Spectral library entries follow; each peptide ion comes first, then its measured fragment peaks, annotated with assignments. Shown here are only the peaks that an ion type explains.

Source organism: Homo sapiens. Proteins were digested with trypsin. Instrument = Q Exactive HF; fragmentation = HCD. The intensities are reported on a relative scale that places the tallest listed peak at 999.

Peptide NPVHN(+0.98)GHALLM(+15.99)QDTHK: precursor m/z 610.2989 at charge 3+
(110.072;613) [immonium H]
(129.103;999) [y1-H2O]
(130.087;286) [y1-NH3]
(147.113;452) [y1]
(195.077;206) [b2-NH3]
(212.103;222) [b2]
(294.146;236) [b3-NH3]
(311.174;211) [b3]
(379.174;256) [b7(2+)]
(385.220;192) [y3]
(414.694;218) [b8(2+)]
(711.343;124) [y6-CH4SO]
(727.862;134) [y13-CH4SO(2+)]
(759.865;255) [y13(2+)]
(775.353;178) [y6]
(888.432;179) [y7]
ID confidence: 95%